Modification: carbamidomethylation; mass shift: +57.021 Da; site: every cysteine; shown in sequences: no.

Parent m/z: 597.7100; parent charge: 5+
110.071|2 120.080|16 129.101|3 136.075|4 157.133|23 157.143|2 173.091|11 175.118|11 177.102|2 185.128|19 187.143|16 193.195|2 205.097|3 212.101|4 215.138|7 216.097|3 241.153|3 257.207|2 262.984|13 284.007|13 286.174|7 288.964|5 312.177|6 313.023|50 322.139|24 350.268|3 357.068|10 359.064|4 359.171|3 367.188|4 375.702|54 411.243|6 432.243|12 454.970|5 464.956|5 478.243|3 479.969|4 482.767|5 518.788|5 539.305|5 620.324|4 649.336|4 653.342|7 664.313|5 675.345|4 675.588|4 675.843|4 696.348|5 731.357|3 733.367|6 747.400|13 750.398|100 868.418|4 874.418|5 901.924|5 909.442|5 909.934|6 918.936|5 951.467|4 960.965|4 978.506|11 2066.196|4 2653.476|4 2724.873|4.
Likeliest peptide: LATPEDKQDIDKQYVGFATLPNQVHR isolated at M+1 - very likely
PTMs: none | Elemental formula: C132H207N37O42 | Explained intensity: 56% | Bond coverage: 11 of 25 | Source protein: Septin-5 (SEPTIN5, Q99719) | Taxon: Homo sapiens | Neutral mass: 2983.514 Da (M+1 peak)
Peak identities: y1 175.118, y2 312.177, y3 411.243, y4 539.305, y5 653.342, y6 750.398, y6^2 375.702, y7^2 432.243, y8^2 482.767, y11^2 620.324, b2 185.128, b3 286.174, y6-NH3 733.367, y6-NH3^2 367.188, a2 157.133, int(AT) 173.091, int(GF-CO) 177.102, int(TL-CO) 187.143, int(GF) 205.097, int(PN) 212.101, int(TL) 215.138, H immonium 110.071, F immonium 120.080, Y immonium 136.075

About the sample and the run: Sample species: Homo sapiens. Digestion was done with trypsin. Ion dissociation was performed by HCD.